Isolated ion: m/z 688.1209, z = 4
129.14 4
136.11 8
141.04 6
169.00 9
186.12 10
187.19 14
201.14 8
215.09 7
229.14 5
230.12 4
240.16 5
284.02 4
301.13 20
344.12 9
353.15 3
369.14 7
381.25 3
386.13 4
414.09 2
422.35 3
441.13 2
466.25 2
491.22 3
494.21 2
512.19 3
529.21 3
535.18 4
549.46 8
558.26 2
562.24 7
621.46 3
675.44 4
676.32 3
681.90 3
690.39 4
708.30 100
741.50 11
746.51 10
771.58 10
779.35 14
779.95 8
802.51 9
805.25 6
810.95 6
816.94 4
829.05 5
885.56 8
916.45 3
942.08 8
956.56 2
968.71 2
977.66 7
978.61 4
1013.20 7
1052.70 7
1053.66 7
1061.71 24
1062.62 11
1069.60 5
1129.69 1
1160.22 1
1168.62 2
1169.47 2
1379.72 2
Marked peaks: 708.30 y19+++ or b7-NH3; 1061.71 y19++; 301.13 b3; 779.35 b8-NH3; 741.50 y20+++; 771.58 y13++; 186.12 b2; 169.00 b2-NH3; 885.56 y7; 549.46 y9++; 942.08 y16++; 977.66 y17++; 1013.20 y18++; 829.05 y14++; 284.02 b3-NH3; 529.21 b5; 512.19 b5-NH3
Best hit: ANDIDVPAALIDSEIDVLRRQAAQR, probability 0.99
Modifications: none | Theoretical neutral mass: 2748.4519 Da | Cleavages seen: 11 of 24 | Neutral mass: 2748.454 Da | Order not shown by the fragments: A1-N2, I4-D5, S13-D16, V17-L18, R19-R25

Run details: Enzyme used for proteolysis: trypsin. Acquisition: HCD on Orbitrap Fusion. Low-resolution MS/MS; allow 0.5 m/z on fragment masses.